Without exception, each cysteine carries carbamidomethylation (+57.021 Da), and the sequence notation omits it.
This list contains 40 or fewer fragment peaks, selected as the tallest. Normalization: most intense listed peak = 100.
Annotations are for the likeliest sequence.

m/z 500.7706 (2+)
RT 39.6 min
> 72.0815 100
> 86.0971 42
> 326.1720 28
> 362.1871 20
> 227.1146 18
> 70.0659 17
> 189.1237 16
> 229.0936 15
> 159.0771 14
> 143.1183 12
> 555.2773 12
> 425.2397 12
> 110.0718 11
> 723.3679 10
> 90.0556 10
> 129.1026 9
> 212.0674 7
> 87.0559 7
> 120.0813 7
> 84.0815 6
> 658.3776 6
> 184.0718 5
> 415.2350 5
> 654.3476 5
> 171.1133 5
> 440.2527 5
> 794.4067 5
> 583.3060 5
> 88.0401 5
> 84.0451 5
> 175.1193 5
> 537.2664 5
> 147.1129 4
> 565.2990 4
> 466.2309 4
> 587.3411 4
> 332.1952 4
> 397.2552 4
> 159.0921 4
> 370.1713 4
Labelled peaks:
90.0556,y1 +A
189.1237,y2 +V
159.0771,b2 +TG
440.2527,b5 +APL
555.2773,b6 +D
654.3476,b7 +V
171.1133,y2-18
537.2664,b6-18
723.3679,b8-18
794.4067,b9-18
326.1720,PLD internal
425.2397,PLDV internal
70.0659,immonium P
72.0815,immonium V
86.0971,immonium L/I
88.0401,immonium D
Sequence: TGAPLDVSAVA (0.99)
Modifications: none; Molecular formula: C43H73N11O16; Calculated mass: 999.5237 Da; Precursor mass error: +3.0 ppm; Matched intensity: 62%; Precursor neutral mass: 999.527 Da; Residues whose order the peaks leave open: T1-G2, A3-L5, S8-A9

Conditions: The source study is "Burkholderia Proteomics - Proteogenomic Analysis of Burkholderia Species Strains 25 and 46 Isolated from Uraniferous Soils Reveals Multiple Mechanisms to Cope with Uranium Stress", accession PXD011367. Material from Burkholderia sp. H5.7(2011) was analysed. Sample conditions: strain: SRS-46; genome: SAMN08567954; material: cells; treatment: untreated (no uranium); dose: 0 µM uranium; time: 1 day; medium: 4 M medium with 0.04% yeast extract. The proteins underwent trypsin digestion. Measurements were performed with Q Exactive as the instrument.